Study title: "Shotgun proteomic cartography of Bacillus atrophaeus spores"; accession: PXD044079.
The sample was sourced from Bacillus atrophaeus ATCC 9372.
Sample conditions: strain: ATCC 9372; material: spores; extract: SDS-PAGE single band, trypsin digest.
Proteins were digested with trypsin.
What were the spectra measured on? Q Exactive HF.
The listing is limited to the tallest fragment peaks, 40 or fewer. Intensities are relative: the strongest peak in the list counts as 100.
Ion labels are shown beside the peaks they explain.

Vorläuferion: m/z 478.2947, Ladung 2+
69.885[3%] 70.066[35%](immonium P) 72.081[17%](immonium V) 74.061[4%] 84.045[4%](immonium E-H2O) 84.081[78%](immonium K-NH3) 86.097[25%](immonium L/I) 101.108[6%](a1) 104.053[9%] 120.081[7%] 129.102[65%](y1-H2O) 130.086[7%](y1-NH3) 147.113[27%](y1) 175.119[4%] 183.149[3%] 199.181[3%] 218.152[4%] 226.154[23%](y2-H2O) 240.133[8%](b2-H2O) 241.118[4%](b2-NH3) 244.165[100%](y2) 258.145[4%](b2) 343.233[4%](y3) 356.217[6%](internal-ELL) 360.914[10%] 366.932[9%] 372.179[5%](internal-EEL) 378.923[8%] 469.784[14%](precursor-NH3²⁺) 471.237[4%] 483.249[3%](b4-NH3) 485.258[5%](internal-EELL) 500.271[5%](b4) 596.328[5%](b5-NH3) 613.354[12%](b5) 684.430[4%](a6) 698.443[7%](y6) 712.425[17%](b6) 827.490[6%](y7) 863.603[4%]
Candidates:
1. KEELLVPK: 0.99
Molecular formula: C44H78N10O13
Calculated monoisotopic mass: 954.5750 Da
Intensity explained: 87%
Protein: Transcription termination factor Rho (rho, A0ABM5M231)
Precursor neutral mass: 954.575 Da